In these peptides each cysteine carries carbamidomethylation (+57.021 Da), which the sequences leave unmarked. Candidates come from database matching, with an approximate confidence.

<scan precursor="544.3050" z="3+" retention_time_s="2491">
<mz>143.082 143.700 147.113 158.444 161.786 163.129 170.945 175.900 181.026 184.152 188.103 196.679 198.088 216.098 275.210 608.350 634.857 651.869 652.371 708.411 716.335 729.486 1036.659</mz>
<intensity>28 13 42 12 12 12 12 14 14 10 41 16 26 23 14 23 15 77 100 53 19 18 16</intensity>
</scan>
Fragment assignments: 147.113 is y1, 275.210 is y2, 729.486 is y6, 608.350 is y10++, 651.869 is y11++, 708.411 is y12++, 216.098 is b2, 198.088 is b2-H2O, 188.103 is a2, 652.371 is y11++ isotope
Peptide: NTISNEDKIDILKK
Confidence: good
Molecular formula: C70H123N19O25 | Monoisotopic mass: 1629.8938 Da | Mass error: -0.4 ppm | Share of listed intensity explained: 68% | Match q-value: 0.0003 | Species: Plasmodium berghei | Residues the ladder does not order: N1-T2, N5-K8, I9-L12

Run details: The sample under study is from Plasmodium berghei ANKA. Experimental condition: strain: ANKA. Proteolysis was carried out with trypsin. The peptides were measured on Orbitrap Fusion Lumos.